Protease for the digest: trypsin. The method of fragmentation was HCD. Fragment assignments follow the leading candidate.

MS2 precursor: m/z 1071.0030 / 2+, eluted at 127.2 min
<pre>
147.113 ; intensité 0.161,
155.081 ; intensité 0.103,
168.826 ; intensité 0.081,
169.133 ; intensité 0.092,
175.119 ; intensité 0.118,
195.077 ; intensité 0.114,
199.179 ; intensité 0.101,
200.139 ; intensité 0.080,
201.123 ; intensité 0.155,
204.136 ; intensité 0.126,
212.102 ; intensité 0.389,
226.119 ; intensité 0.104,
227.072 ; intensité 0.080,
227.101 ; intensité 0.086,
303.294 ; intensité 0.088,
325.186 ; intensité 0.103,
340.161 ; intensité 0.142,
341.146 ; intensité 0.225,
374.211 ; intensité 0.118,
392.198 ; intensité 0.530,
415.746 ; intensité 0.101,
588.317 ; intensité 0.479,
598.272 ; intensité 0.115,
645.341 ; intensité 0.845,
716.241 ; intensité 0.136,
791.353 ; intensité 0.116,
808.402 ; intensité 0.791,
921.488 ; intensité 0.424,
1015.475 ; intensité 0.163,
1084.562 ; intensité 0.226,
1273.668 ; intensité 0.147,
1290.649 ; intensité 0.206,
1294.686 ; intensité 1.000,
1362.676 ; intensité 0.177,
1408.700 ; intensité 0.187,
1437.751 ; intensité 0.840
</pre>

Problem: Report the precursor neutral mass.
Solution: 2139.991 Da [(m/z − 1.00728) × 2].

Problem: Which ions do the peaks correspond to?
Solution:
- 147.113: y1
- 204.136: y2
- 392.198: y4
- 588.317: y6
- 645.341: y7
- 808.402: y8
- 921.488: y9
- 1084.562: y10
- 1294.686: y12
- 212.102: b2
- 340.161: b4
- 195.077: b2-NH3
- 155.081: internal-PG
- 226.119: internal-PGA
- 325.186: internal-NPL
- 341.146: internal-PGAD

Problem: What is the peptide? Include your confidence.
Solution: {"NPGADDYNPLYIYGPVGMGK": 0.99}